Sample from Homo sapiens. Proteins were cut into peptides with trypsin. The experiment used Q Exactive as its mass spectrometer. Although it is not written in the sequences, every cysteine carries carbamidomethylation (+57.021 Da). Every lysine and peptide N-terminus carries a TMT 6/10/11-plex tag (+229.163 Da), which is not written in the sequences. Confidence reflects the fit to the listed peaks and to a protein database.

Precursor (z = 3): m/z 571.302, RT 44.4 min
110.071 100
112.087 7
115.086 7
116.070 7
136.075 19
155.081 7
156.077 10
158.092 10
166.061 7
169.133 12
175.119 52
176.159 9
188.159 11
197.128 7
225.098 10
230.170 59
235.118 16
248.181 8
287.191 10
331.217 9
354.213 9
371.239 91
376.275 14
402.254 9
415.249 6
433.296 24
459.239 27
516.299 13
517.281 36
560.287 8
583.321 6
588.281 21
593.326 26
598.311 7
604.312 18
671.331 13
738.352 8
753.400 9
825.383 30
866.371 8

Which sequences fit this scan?
1) TAN(+0.98)SPGSGARPDPVR 0.99

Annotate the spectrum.
- y3, 371.239
- whole tag, 230.170
- y1, 175.119
- b3, 517.281
- b4, 604.312
- b12^2, 671.331
- y1-NH3, 158.092
- b2, 402.254
- b1, 331.217
- y3-NH3, 354.213
- y12^2, 598.311
- imm R-NH3, 112.087
- y5, 583.321

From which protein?
Probable ATP-dependent RNA helicase DDX10 (DDX10, Q13206), residues 4 to 18.